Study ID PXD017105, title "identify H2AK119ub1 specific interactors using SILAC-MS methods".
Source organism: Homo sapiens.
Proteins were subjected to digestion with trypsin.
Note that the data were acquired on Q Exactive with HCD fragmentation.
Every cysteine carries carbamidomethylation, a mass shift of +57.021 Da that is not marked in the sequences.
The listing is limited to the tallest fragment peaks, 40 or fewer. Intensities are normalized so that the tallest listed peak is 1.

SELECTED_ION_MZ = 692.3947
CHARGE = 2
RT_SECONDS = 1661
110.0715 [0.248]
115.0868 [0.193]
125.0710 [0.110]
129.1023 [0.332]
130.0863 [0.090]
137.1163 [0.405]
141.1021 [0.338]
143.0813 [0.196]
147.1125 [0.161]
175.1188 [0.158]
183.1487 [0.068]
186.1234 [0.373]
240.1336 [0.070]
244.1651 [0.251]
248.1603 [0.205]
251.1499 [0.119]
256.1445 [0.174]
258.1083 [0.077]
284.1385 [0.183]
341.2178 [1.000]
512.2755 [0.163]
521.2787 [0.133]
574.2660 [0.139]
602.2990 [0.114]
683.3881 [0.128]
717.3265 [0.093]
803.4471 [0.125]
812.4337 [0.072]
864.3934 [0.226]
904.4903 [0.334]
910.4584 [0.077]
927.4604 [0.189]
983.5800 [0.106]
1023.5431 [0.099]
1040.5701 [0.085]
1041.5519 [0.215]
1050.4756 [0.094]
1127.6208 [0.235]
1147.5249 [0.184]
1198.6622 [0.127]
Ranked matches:
1) KTLHTCLELLR [high, 90%]
Modified residues: only the fixed ones
Monoisotopic mass: 1382.7704 Da
Mass error: +3.2 ppm
Explained intensity: 21%
Bond coverage: 4 of 10
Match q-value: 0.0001
From protein: Double-strand break repair protein MRE11 (MRE11, P49959)
Protein's organism: Homo sapiens
Neutral mass: 1382.775 Da
Residues whose order the peaks leave open: K1-L3, C6-L10
Peak identities:
- 110.0715: Imm-H
- 175.1188: y1
- 512.2755: y8-H2O^2+
- 521.2787: y8^2+
- 683.3881: prec-H2O^2+
- 803.4471: y6
- 904.4903: y7
- 1023.5431: y8-H2O
- 1041.5519: y8